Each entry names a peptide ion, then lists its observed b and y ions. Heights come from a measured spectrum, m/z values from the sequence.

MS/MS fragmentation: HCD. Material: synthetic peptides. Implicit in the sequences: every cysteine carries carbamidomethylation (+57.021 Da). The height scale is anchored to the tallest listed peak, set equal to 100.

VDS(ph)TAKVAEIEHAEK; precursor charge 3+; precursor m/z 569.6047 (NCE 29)
(1025.526 36) [y9]; (981.429 27) [b9]; (926.458 83) [y8]; (855.421 61) [y7]; (804.369 63) [y14++]
(780.851 17) [b14++]; (746.856 100) [y13++]; (726.378 70) [y6]; (663.357 33) [y12++]; (613.294 93) [y5]
(612.833 31) [y11++]; (577.314 36) [y10++]; (513.267 19) [y9++]; (484.251 77) [y4]; (463.733 25) [y8++]
(428.214 16) [y7++]; (382.101 11) [b3]; (363.693 36) [y6++]; (347.193 38) [y3]; (307.151 10) [y5++]
(276.155 22) [y2]; (242.629 17) [y4++]; (215.103 66) [b2]; (147.113 37) [y1]

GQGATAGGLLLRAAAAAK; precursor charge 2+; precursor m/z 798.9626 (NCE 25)
(1379.775 50) [b16]; (1283.779 25) [y14]; (1237.701 25) [b14]; (1182.732 50) [y13]; (1111.695 100) [y12]
(725.910 50) [b17++]; (706.423 75) [y16++]; (690.391 50) [b16++]; (218.150 25) [y2]

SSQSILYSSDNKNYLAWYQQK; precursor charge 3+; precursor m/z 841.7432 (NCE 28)
(1455.738 9) [y11]; (1341.695 4) [y10]; (1213.600 27) [y9]; (1175.079 4) [y19++]; (1111.050 39) [y18++]
(1099.557 20) [y8]; (1067.534 21) [y17++]; (1010.992 100) [y16++]; (954.450 87) [y15++]; (936.494 36) [y7]
(872.918 42) [y14++]; (829.402 18) [y13++]; (823.410 75) [y6]; (794.368 6) [b14++]; (785.886 5) [y12++]
(752.373 52) [y5]; (728.373 13) [y11++]; (712.836 4) [b13++]; (671.351 3) [y10++]; (616.330 8) [b6]
(566.293 54) [y4]; (503.246 12) [b5]; (403.230 18) [y3]; (390.162 29) [b4]; (303.130 14) [b3]
(275.171 22) [y2]; (175.071 14) [b2]; (147.113 8) [y1]

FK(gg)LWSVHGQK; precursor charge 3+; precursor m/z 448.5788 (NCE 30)
(954.516 23) [y8]; (875.477 9) [b6]; (841.432 62) [y7]; (776.409 17) [b5]; (689.377 6) [b4]
(655.352 100) [y6]; (598.830 20) [y9++]; (568.320 21) [y5]; (506.772 5) [b7++]; (503.298 21) [b3]
(477.761 64) [y8++]; (469.252 84) [y4]; (421.219 34) [y7++]; (390.214 23) [b2]; (345.192 5) [b4++]
(332.193 65) [y3]; (328.180 19) [y6++]; (284.664 10) [y5++]; (275.171 7) [y2]; (235.130 57) [y4++]
(147.113 38) [y1]

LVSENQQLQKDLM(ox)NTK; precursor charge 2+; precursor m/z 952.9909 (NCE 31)
(1396.743 12) [b12]; (1283.659 25) [b11]; (1234.646 12) [y10]; (1106.587 44) [y9]; (1040.537 6) [b9]
(993.503 25) [y8]; (912.479 81) [b8]; (896.449 12) [y15++]; (865.445 44) [y7]; (846.915 100) [y14++]
(803.399 6) [y13++]; (799.394 12) [b7]; (738.877 31) [y12++]; (737.350 38) [y6]; (671.336 25) [b6]
(622.323 50) [y5]; (509.239 31) [y4]; (362.203 56) [y3]; (300.192 12) [b3]; (248.160 31) [y2]
(213.160 38) [b2]; (147.113 12) [y1]

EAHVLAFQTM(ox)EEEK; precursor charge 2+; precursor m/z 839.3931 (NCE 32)
(1340.640 16) [y11]; (1273.588 15) [b11]; (1241.572 31) [y10]; (1128.488 23) [y9]; (1057.451 16) [y8]
(739.353 13) [y12++]; (637.298 11) [b11++]; (621.336 12) [b6]; (550.298 22) [b5]; (437.214 45) [b4]
(338.146 100) [b3]; (276.155 10) [y2]; (147.113 9) [y1]

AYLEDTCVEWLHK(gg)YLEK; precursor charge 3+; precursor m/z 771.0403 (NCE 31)
(1230.663 19) [y8]; (1044.584 16) [y7]; (1039.007 80) [y15++]; (982.465 100) [y14++]; (931.500 37) [y6]
(917.943 55) [y13++]; (860.430 44) [y12++]; (809.906 24) [y11++]; (794.441 22) [y5]; (729.891 18) [y10++]
(680.356 9) [y9++]; (552.303 27) [y4]; (389.239 12) [y3]; (348.192 12) [b3]; (276.155 18) [y2]
(235.108 85) [b2]; (147.113 37) [y1]